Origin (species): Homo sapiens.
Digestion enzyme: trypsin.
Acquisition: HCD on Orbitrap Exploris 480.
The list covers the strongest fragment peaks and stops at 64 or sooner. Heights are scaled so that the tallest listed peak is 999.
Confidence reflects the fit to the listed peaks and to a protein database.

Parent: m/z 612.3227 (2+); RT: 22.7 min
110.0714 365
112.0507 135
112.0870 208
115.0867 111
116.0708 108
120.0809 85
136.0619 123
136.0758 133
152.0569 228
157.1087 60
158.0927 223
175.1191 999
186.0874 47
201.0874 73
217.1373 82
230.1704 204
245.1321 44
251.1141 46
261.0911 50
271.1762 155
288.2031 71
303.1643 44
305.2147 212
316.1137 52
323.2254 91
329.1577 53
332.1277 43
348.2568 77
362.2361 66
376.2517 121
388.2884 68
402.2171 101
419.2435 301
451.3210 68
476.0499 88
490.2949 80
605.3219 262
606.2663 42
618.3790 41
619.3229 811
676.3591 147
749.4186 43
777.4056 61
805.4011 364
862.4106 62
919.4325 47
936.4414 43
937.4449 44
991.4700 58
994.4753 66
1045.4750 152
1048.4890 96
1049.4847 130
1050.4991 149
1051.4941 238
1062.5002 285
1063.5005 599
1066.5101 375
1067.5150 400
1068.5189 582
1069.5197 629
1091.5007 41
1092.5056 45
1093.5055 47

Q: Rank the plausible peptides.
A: (tmtpro)-GQDAEMLR
Chance of being right: 99%

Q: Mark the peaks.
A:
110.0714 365 n/a
112.0507 135 n/a
112.0870 208 imm. R-NH3
115.0867 111 n/a
116.0708 108 n/a
120.0809 85 n/a
136.0619 123 n/a
136.0758 133 n/a
152.0569 228 n/a
157.1087 60 y1-H2O
158.0927 223 y1-NH3
175.1191 999 y1
186.0874 47 n/a
201.0874 73 n/a
217.1373 82 n/a
230.1704 204 n/a
245.1321 44 n/a
251.1141 46 n/a
261.0911 50 n/a
271.1762 155 y2-NH3
288.2031 71 y2
303.1643 44 n/a
305.2147 212 cleaved tag
316.1137 52 internal-DAE
323.2254 91 n/a
329.1577 53 n/a
332.1277 43 internal-AEM
348.2568 77 n/a
362.2361 66 b1
376.2517 121 n/a
388.2884 68 n/a
402.2171 101 y3-NH3
419.2435 301 y3
451.3210 68 n/a
476.0499 88 n/a
490.2949 80 b2
605.3219 262 b3
606.2663 42 n/a
618.3790 41 n/a
619.3229 811 y5
676.3591 147 b4
749.4186 43 n/a
777.4056 61 a5
805.4011 364 b5
862.4106 62 y7
919.4325 47 n/a
936.4414 43 b6
937.4449 44 b6 iso1
991.4700 58 n/a
994.4753 66 n/a
1045.4750 152 n/a
1048.4890 96 n/a
1049.4847 130 n/a
1050.4991 149 n/a
1051.4941 238 n/a
1062.5002 285 n/a
1063.5005 599 n/a
1066.5101 375 n/a
1067.5150 400 n/a
1068.5189 582 n/a
1069.5197 629 n/a
1091.5007 41 n/a
1092.5056 45 n/a
1093.5055 47 n/a

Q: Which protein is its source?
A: Testis-specific Y-encoded-like protein 1 (TSPYL1, Q9H0U9), residues 295 to 302.

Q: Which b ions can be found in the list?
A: b1, b2, b3, b4, b5 and b6.

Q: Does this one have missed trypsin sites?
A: None.

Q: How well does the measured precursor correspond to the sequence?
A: The theoretical m/z is 612.3223, which gives an error of +0.6 ppm.